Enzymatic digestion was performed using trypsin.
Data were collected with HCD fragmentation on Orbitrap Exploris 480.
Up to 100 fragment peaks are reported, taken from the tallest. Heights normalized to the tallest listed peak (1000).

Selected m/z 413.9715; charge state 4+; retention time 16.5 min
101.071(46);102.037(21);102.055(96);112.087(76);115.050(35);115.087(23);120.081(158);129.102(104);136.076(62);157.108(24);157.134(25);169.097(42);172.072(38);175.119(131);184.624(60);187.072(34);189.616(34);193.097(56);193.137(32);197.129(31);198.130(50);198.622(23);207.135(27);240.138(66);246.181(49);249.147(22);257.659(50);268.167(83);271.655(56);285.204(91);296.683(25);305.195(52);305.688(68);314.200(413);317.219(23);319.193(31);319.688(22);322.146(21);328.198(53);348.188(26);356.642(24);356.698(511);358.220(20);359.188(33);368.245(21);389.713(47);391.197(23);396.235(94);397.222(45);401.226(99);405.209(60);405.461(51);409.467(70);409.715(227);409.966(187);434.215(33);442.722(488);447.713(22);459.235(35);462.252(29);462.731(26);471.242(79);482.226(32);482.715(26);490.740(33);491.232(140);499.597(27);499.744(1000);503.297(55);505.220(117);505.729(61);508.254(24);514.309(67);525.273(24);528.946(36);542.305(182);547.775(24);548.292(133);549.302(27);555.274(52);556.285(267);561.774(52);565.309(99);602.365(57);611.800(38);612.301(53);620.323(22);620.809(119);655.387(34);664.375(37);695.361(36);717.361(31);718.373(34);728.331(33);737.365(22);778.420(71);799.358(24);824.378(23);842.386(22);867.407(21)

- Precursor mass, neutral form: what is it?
  1651.857 Da. Working: subtract the proton mass 1.00728 from the m/z, then multiply by 4.

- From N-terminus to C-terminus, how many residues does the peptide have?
  13 residues in total.

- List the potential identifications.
  RKQELNGDFFSRR
Conf.: 99%

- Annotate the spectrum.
  - 101.071: imm(Q)
- 102.055: imm(E)
- 112.087: imm(R-NH3)
- 120.081: imm(F)
- 157.108: y1-H2O
- 172.072: int. NG
- 175.119: y1
- 198.130: b3-H2O++
- 198.622: b3-NH3++
- 207.135: b3++
- 271.655: b4++
- 285.204: b2
- 319.193: b5-H2O++
- 319.688: b5-NH3++
- 328.198: b5++
- 348.188: y5-NH3++
- 356.698: y5++
- 396.235: b3-NH3
- 401.226: y3-NH3
- 409.467: p-H2O++++
- 409.715: p-NH3++++
- 409.966: p-NH3++++ isotope
- 434.215: y7-NH3++
- 442.722: y7++
- 462.731: b8-NH3++
- 471.242: b8++
- 490.740: y8-H2O++
- 491.232: y8-NH3++
- 499.597: y12+++
- 499.744: y8++
- 514.309: a4
- 525.273: b4-NH3
- 542.305: b4
- 547.775: y9-NH3++
- 548.292: y4-NH3
- 556.285: y9++
- 611.800: y10-H2O++
- 612.301: y10-NH3++
- 620.809: y10++
- 655.387: b5
- 695.361: y5-NH3
- 867.407: y7-NH3

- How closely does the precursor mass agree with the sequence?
  The error is +1.6 ppm relative to the theoretical m/z of 413.9708.

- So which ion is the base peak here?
  m/z 499.744 is y8++: the last 8 residues (NGDFFSRR), charge 2+.

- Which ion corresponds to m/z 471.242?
  The m/z 471.242 peak is b8++, meaning the first 8 residues (RKQELNGD), charge 2+.